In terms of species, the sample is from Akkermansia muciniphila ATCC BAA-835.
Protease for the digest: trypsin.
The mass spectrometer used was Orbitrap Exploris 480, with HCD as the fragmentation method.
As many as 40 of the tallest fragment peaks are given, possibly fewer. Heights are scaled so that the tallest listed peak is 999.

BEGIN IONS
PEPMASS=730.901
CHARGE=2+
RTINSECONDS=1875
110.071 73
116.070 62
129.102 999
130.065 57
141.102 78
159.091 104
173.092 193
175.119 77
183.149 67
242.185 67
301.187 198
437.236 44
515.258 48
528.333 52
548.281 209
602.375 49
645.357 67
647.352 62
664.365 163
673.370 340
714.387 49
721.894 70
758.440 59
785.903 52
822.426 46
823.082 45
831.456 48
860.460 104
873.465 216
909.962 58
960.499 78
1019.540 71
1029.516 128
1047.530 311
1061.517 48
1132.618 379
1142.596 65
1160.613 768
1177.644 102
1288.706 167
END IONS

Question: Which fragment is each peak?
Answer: 116.070 y(1) +P; 173.092 y(2) +G; 301.187 y(3) +K; 645.357 b(5); 758.440 b(6) +I; 873.465 b(7) +D; 437.236 b(7)^2; 960.499 b(8) +S; 1047.530 b(9) +S; 1160.613 b(10) +L; 1288.706 b(11) +K; 673.370 b(12)^2 +G; 1029.516 b(9)-H2O; 515.258 b(9)-H2O^2; 1142.596 b(10)-H2O; 664.365 b(12)-H2O^2; 1019.540 a(9); 1132.618 a(10); 721.894 precursor-H2O^2; 242.185 LK internal

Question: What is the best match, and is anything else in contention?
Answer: RPFLMIDSSLKGP
Probability: 99%